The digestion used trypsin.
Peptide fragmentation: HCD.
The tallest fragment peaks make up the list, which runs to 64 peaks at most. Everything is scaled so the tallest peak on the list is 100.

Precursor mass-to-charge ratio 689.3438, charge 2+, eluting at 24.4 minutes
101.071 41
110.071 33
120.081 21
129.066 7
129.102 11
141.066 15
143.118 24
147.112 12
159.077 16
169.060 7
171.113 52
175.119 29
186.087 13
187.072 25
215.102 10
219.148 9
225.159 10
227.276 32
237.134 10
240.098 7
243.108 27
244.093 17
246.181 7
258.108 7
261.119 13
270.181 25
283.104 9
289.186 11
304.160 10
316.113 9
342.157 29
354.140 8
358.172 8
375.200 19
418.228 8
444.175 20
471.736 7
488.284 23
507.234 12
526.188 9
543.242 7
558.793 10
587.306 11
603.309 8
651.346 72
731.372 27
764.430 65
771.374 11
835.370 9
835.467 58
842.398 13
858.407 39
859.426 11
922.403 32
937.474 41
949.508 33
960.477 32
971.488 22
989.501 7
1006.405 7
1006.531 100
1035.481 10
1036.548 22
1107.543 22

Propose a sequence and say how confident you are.
ADGQGNAIYLAER, 99%

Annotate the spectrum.
y_9 1006.531, y_5 651.346, y_6 764.430, y_7 835.467, immonium Q 101.071, y_8 949.508, y_1 175.119, GQG internal 243.108, b_2 187.072, y_4 488.284, y_3 375.200, b_3 244.093, a_2 159.077, y_11-18(2+) 587.306, y_2 304.160, y_10-18(2+) 558.793, b_6-17 526.188, b_4-18 354.140, y_3-17 358.172, y_9-17 989.501, b_2-18 169.060

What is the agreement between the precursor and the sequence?
The theoretical value, m/z 689.3415, yields a relative error of +3.3 ppm.